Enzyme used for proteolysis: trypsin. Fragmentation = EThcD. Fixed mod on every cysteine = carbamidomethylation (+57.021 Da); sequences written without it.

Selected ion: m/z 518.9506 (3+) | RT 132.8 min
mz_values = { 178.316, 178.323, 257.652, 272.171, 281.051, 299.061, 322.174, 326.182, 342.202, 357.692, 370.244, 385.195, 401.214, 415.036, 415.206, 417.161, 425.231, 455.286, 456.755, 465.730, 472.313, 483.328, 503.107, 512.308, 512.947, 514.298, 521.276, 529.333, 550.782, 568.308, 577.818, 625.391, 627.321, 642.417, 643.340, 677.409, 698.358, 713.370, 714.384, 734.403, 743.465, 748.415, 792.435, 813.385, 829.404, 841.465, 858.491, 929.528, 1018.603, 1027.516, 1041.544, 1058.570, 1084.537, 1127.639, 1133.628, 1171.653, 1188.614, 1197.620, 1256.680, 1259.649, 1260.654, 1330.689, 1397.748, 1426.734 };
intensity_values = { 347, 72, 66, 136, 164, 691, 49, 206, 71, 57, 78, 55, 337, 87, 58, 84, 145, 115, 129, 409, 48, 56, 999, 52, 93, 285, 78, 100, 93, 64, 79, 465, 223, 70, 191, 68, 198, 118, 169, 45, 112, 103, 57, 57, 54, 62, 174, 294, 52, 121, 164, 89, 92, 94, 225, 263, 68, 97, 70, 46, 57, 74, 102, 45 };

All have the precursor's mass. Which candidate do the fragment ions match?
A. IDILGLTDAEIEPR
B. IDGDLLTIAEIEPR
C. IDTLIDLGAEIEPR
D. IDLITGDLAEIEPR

A, which is IDILGLTDAEIEPR. b, y, c and z ions matched: 35 for A, 20 for B, 19 for C and 25 for D.

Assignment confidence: 99%
Assigned peaks:
272.171,y2
401.214,y3
514.298,y4
257.652,y4^2
643.340,y5
322.174,y5^2
714.384,y6
357.692,y6^2
829.404,y7
415.206,y7^2
465.730,y8^2
550.782,y10^2
385.195,z3
627.321,z5
698.358,z6
813.385,z7
1027.516,z9
1084.537,z10
1197.620,z11
713.370,z13^2
342.202,b3
455.286,b4
512.308,b5
625.391,b6
841.465,b8
1041.544,b10
472.313,c4
529.333,c5
642.417,c6
743.465,c7
858.491,c8
929.528,c9
1058.570,c10
1171.653,c11
1397.748,c13
1426.734,z13+1
512.947,prec-18^3
417.161,int(TDAE)